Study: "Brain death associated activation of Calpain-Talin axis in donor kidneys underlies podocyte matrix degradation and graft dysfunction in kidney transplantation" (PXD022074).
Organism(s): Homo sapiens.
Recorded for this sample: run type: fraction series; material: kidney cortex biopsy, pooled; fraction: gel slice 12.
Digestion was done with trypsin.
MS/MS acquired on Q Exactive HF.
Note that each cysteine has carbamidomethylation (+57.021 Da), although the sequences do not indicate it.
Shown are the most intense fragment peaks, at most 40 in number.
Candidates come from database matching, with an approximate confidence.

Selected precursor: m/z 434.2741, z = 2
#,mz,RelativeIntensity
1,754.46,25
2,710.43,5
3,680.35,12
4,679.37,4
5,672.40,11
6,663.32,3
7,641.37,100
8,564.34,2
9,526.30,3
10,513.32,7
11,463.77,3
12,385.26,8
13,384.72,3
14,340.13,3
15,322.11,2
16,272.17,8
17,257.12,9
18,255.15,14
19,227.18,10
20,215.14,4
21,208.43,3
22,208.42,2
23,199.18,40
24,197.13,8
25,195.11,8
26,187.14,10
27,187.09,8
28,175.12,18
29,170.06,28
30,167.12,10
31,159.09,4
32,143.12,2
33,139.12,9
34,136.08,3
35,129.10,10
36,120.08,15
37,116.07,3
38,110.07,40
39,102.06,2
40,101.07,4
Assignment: ILGAQLPR (prob. 0.99)
Modified residues: none
Calculated mass: 866.5338 Da
Mass error: -0.2 ppm
Bonds covered: 6 of 7
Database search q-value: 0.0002
From protein: Pyridine nucleotide-disulfide oxidoreductase domain-containing protein 2 (PYROXD2, Q8N2H3)
Residues: 211-218
Order not fixed by the main ion series: G3-A4
Assigned peaks:
ion	m/z
imm Q	101.07
y1	175.12
a2	199.18
b2	227.18
y2-NH3	255.15
GAQ internal	257.12
y2	272.17
y3	385.26
y4	513.32
y6	641.37
y7	754.46